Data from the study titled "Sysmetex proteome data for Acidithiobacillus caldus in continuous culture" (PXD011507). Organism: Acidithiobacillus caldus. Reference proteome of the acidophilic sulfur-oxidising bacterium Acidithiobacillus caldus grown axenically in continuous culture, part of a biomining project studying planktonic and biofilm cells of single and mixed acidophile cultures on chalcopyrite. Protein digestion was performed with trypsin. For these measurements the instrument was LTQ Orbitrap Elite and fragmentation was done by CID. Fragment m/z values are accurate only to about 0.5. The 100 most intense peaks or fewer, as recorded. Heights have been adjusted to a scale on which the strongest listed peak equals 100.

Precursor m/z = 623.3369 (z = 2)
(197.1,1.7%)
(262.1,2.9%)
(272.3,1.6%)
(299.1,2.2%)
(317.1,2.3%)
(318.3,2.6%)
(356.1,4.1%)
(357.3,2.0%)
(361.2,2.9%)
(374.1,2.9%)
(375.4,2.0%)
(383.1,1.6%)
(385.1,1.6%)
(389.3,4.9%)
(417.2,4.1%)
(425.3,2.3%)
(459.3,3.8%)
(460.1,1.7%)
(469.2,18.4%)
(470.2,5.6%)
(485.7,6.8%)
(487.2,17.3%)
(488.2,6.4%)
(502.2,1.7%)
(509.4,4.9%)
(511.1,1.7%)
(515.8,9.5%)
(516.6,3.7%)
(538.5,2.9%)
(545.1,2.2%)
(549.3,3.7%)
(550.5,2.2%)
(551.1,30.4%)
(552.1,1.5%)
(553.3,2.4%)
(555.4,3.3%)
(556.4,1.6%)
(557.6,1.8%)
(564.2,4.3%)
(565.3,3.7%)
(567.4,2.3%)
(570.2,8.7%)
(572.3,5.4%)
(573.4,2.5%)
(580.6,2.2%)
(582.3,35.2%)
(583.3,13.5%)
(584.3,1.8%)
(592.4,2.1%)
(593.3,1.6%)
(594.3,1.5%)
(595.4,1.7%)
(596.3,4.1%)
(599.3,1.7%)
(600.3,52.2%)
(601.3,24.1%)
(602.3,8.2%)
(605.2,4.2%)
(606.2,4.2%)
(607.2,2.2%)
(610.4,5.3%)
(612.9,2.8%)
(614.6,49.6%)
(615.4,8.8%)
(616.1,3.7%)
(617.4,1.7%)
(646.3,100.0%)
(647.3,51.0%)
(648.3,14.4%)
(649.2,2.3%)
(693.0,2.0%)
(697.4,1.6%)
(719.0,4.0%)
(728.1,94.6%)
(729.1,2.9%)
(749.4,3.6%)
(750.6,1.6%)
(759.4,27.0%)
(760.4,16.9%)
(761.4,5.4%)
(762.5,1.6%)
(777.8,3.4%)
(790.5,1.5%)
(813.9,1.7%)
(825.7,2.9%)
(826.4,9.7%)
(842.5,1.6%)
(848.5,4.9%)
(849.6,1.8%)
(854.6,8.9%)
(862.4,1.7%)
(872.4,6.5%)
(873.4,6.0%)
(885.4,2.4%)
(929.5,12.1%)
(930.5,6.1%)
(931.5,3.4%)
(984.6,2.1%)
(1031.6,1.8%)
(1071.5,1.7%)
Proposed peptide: SGATGLLPGMVSR
How sure: 0.99
Other possibilities: nothing close
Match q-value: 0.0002
Taxon: Acidithiobacillus caldus
Neutral mass: 1244.659 Da
Stretches of unproven order: S1-G2, G9-M10, S12-R13
Fragment assignments:
* 262.1 = y2+
* 299.1 = b4-H2O+
* 317.1 = b4+
* 356.1 = b5-H2O+
* 361.2 = y3+
* 374.1 = b5+
* 459.3 = a6+
* 469.2 = b6-H2O+
* 470.2 = b6-H2O+ iso1
* 487.2 = b6+
* 488.2 = b6+ iso1
* 515.8 = y10++
* 549.3 = y5+
* 551.1 = y11++
* 572.3 = a7+
* 582.3 = b7-H2O+
* 583.3 = b7-H2O+ iso1
* 600.3 = b7+
* 601.3 = b7+ iso1
* 614.6 = parent-H2O++
* 646.3 = y6+
* 647.3 = y6+ iso1
* 759.4 = y7+
* 760.4 = y7+ iso1
* 872.4 = y8+
* 885.4 = b10+
* 929.5 = y9+
* 930.5 = y9+ iso1
* 984.6 = b11+